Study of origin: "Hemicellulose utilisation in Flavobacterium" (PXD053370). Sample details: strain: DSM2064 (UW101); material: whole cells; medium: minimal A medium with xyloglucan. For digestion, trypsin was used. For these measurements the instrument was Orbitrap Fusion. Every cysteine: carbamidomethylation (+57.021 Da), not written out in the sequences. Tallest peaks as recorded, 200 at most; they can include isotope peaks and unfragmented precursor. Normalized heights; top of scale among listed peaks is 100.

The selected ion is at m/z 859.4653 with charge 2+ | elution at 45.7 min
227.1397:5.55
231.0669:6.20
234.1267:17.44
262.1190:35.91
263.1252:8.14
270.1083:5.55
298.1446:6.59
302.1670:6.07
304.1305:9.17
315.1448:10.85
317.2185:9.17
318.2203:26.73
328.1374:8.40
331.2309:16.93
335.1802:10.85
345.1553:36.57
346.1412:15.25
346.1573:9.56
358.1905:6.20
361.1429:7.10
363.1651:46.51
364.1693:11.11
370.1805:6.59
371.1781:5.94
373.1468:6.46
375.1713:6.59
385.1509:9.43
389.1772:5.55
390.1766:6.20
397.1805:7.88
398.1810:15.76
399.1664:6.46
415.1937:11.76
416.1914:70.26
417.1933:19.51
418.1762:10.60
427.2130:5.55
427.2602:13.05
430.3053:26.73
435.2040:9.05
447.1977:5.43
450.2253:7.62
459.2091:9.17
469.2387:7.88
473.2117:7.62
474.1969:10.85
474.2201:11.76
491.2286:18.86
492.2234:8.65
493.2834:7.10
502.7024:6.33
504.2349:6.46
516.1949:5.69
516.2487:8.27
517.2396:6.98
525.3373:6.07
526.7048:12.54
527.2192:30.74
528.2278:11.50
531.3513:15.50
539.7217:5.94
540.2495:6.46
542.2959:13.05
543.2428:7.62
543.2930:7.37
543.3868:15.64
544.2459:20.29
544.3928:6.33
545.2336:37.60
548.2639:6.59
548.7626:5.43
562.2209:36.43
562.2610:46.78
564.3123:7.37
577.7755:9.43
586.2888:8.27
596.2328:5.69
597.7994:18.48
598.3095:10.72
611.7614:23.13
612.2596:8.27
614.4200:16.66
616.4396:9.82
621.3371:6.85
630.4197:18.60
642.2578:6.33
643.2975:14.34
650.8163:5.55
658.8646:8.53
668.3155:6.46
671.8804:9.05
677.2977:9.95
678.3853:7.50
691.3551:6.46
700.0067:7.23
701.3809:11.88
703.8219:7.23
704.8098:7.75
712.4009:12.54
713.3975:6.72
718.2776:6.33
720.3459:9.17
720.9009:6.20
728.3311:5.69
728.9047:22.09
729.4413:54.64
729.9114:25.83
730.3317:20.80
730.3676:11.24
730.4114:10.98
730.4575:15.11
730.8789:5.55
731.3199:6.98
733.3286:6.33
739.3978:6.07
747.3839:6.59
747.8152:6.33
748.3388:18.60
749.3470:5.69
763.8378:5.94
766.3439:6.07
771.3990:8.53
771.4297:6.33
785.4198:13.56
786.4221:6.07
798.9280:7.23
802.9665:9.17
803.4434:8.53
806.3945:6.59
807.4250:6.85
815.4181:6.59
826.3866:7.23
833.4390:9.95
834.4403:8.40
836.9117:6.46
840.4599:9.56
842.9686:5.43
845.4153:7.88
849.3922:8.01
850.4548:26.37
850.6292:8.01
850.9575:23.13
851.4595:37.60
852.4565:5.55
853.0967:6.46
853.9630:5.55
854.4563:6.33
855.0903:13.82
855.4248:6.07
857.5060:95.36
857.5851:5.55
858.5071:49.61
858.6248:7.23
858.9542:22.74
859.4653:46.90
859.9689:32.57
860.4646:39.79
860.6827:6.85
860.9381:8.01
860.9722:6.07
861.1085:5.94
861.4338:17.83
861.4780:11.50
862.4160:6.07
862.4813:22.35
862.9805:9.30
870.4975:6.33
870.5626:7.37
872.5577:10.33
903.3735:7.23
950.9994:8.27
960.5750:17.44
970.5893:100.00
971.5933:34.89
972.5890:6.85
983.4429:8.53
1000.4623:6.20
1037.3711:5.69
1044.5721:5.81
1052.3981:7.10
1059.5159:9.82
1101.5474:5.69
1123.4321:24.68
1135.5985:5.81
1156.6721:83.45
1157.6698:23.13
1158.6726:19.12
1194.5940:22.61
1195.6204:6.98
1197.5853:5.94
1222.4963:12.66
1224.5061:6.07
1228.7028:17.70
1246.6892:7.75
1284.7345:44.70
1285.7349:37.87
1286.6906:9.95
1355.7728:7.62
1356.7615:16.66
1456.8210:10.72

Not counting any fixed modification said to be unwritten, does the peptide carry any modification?
No modification to report.

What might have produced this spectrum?
NFTAGAWLQDALLGLK (prob. 99%)

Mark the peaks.
970.5893 y9 | 857.5060 y8 | 1156.6721 y10 | 416.1914 b4-H2O | 729.4413 y7 | 858.5071 y8 iso1 | 859.4653 precursor++ | 562.2610 b6 | 363.1651 b3 | 1284.7345 y12 | 860.4646 precursor++ iso2 | 1285.7349 y12 iso1 | 545.2336 b6-NH3 | 851.4595 precursor-H2O++ iso2 | 345.1553 b3-H2O | 262.1190 b2 | 971.5933 y9 iso1 | 859.9689 precursor++ iso1 | 430.3053 y4 | 850.4548 precursor-H2O++ | 850.9575 precursor-H2O++ iso1 | 1157.6698 y10 iso1 | 728.9047 y14++ | 730.3317 b7-H2O | 544.2459 b6-H2O | 417.1933 b4-H2O iso1 | 1158.6726 y10 iso2 | 491.2286 b5 | 748.3388 b7 | 861.4338 b8 | 234.1267 a2 | 614.4200 y6 | 543.3868 y5 | 346.1412 b3-NH3 | 364.1693 b3 iso1 | 315.1448 internal GAW | 474.1969 b5-NH3 | 1456.8210 y14 | 346.1573 b3-H2O iso1 | 317.2185 y3 | 720.3459 a7 | 263.1252 b2 iso1 | 473.2117 b5-H2O | 1355.7728 y13 | 678.3853 y13++ | 731.3199 b7-NH3 | 972.5890 y9 iso2 | 544.3928 y5 iso1 | 860.9722 precursor++ iso3 | 749.3470 b7 iso1